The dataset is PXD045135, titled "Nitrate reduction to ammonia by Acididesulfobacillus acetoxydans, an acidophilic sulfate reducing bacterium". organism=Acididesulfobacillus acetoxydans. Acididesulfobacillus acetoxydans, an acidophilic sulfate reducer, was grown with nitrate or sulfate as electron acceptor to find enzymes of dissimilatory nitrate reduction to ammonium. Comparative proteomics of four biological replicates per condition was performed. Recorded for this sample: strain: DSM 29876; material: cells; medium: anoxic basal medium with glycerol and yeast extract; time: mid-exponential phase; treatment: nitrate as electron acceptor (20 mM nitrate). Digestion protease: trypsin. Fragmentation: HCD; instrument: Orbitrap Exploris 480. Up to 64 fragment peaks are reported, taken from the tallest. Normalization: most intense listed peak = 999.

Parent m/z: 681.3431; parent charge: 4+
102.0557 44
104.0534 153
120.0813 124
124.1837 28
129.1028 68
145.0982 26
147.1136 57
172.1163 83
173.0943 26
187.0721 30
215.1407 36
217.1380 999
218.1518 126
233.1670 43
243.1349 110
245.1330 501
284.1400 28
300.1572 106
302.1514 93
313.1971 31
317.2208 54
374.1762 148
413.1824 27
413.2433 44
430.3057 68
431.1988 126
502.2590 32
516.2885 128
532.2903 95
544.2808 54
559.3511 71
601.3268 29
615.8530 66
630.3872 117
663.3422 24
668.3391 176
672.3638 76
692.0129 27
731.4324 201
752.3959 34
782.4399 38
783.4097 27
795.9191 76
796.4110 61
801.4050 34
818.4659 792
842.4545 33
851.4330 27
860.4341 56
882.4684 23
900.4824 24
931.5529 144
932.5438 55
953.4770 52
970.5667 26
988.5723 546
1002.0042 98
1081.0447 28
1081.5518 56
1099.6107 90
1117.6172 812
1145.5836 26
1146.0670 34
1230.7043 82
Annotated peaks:
532.29,y4+
302.15,y7+++
502.26,y8++
752.40,y13++
795.92,y14++
860.43,y15++
953.48,y16++
1002.00,y17++
668.34,y17+++
692.01,y18+++
1081.04,y19++
173.09,b2+
851.43,y15-H2O++
544.28,b5-H2O+
145.10,a2+
102.06,Imm-E
120.08,Imm-F
1081.55,y19++ iso1
Proposed peptide: ATFIESAPWESSIDGKVKEDYPPR (90%)
Theoretical neutral mass: 2721.3286 Da | Precursor mass error: +5.4 ppm | Intensity explained: 15% | Bond coverage: 11 of 23 | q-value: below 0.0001 | Taxon: Acididesulfobacillus acetoxydans
Likely interfering peptide: MLEGLSTAELVAK/2 at m/z 681.38, with y1+ 147.11, y2+ 218.15, b2+ 245.13, y3+ 317.22, b3+ 374.18, y4+ 430.31, b4+ 431.20, y5+ 559.35, y6+ 630.39, y7+ 731.43, y8+ 818.47, y9+ 931.55, y10+ 988.57, y11+ 1117.62, y12+ 1230.70